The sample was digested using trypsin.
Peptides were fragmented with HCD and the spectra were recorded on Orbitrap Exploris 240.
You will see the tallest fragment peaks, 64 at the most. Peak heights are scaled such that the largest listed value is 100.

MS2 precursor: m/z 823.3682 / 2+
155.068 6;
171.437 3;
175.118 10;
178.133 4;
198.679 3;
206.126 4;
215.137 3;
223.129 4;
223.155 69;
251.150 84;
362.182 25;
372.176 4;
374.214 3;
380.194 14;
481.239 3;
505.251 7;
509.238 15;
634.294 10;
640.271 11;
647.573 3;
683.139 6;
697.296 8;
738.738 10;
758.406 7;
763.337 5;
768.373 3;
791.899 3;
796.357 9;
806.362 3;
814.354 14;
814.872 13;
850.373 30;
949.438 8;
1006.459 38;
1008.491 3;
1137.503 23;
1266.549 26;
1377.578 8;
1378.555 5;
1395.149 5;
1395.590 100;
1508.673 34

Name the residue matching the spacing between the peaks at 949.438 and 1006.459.
The step is 57.021; glycine (G) has residue mass 57.021 and matches it.

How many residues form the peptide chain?
Residues: 14.

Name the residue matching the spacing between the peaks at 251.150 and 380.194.
The residue mass of glutamate (E) is 129.043, which matches the gap of 129.044.

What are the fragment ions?
175.118 [y1 +R]; 374.214 [y3 +QA]; 505.251 [y4 +M]; 634.294 [y5 +E]; 763.337 [y6 +E]; 850.373 [y7 +S]; 949.438 [y8 +V]; 1006.459 [y9 +G]; 1137.503 [y10 +M]; 1266.549 [y11 +E]; 1395.590 [y12 +E]; 1508.673 [y13 +L]; 251.150 [b2 +HL]; 380.194 [b3 +E]; 509.238 [b4 +E]; 640.271 [b5 +M]; 697.296 [b6 +G]; 796.357 [b7 +V]; 1377.578 [y12-H2O]; 1378.555 [y12-NH3]; 362.182 [b3-H2O]; 223.155 [a2]; 481.239 [a4]; 768.373 [a7]; 814.354 [p-H2O(2+)]; 372.176 [internal LEE]

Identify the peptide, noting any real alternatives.
HLEEMGVSEEMQAR
Estimated confidence: 99%

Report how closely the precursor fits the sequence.
Referenced to the computed m/z of 823.3691, the error is -1.1 ppm.

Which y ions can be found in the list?
y1, y3, y4, y5, y6, y7, y8, y9, y10, y11, y12 and y13.

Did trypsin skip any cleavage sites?
Zero missed sites.

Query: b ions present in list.
b2, b3, b4, b5, b6 and b7.